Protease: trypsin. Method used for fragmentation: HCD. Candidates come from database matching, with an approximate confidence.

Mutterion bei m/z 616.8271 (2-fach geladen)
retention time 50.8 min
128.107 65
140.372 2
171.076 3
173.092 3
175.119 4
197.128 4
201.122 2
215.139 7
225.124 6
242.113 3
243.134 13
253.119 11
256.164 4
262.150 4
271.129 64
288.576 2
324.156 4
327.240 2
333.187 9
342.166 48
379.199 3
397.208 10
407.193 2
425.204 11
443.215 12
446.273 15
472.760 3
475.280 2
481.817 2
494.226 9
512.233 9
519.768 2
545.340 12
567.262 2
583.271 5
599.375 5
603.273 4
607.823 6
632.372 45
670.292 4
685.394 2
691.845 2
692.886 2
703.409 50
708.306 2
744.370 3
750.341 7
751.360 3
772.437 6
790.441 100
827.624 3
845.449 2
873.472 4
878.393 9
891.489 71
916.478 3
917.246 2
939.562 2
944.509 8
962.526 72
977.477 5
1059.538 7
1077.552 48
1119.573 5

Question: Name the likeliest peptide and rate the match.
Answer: (+42.01)-IDATSASVLASR
Conf.: very high, 99%

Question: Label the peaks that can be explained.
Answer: {"790.441": "y8", "962.526": "y10", "891.489": "y9", "128.107": "a1", "271.129": "b2", "703.409": "y7", "1077.552": "y11", "342.166": "b3", "632.372": "y6", "446.273": "y4", "243.134": "a2", "443.215": "b4", "545.340": "y5", "253.119": "b2-H2O", "425.204": "b4-H2O", "512.233": "b5-H2O", "333.187": "y3", "944.509": "y10-H2O", "1059.538": "y11-H2O", "772.437": "y8-H2O", "607.823": "precursor-H2O²⁺", "583.271": "b6-H2O", "175.119": "y1", "873.472": "y9-H2O", "324.156": "b3-H2O", "262.150": "y2", "472.760": "y10-H2O²⁺", "173.092": "AT internal", "685.394": "y7-H2O"}